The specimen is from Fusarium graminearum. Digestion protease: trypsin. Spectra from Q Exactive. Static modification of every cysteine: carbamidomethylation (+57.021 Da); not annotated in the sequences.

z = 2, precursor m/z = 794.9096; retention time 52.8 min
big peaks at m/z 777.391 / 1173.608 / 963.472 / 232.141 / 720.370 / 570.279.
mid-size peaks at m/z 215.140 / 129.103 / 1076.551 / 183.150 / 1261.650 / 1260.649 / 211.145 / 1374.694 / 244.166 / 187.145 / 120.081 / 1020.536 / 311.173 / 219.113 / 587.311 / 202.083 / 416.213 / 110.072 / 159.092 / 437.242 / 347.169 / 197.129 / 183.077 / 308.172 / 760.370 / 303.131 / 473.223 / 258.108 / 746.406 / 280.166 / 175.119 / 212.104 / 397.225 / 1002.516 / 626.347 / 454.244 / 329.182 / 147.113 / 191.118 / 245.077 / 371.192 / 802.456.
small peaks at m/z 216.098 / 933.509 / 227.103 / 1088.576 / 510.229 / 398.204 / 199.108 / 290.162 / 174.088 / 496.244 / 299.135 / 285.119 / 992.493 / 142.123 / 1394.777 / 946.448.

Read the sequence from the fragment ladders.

The precursor ion (m/z 794.9096, charge 2+) has a neutral mass of 1587.805 Da.

y fragments, read from the C-terminus, starting with one water and one proton (19.018):
y1 175.119: +156.101 = R
y2 232.141: +57.022 = G
y3 347.169: +115.028 = D
y4 510.229: +163.060 = Y
y6 720.370: +210.141 = a gap, perhaps L/I + P
y7 777.391: +57.021 = G
y8 963.472: +186.081 = W
y9 1076.551: +113.079 = L/I
y10 1173.608: +97.057 = P
y11 1260.649: +87.041 = S
y12 1374.694: +114.045 = N
MH+ minus the last y ion: 214.12 = a gap, perhaps L/I + T

The b-ion series, read from the N-terminus, with a start of 1.007 (one proton):
b2 215.140: +214.133 = a gap, perhaps L/I + T
b3 329.182: +114.042 = N
b4 416.213: +87.031 = S
b6 626.347: +210.134 = a gap, perhaps L/I + P

Putting the steps together: [214.133 Da]NSPLWG[210.141 Da]YDGR. This is not a full sequence. L stands for leucine or isoleucine, which have the same mass.

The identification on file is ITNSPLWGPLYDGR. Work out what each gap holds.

214.133 Da is IT, whose residues add up to 214.132.
210.141 Da is PL, whose residues add up to 210.137.
Whole peptide: calculated 1587.805 Da, measured 1587.805.

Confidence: near certain, 99%
What each peak is: 777.39 = y7; 1173.61 = y10; 963.47 = y8; 232.14 = y2; 720.37 = y6; 215.14 = b2; 1076.55 = y9; 183.15 = int(PL-CO); 1261.65 = y11 iso1; 1260.65 = y11; 211.15 = int(PL); 1374.69 = y12; 187.15 = a2; 311.17 = b3-H2O; 587.31 = y10(2+); 202.08 = int(NS); 416.21 = b4; 159.09 = imm(W); 347.17 = y3; 197.13 = b2-H2O; 760.37 = y7-NH3; 303.13 = int(TNS); 175.12 = y1; 397.23 = int(PLW); 626.35 = b6; 454.24 = int(PLWG); 329.18 = b3; 216.10 = int(TN); 510.23 = y4; 398.20 = b4-H2O; 174.09 = int(NS-CO); 496.24 = b5-NH3; 299.14 = int(NSP); 285.12 = int(TNS-H2O); 946.45 = y8-NH3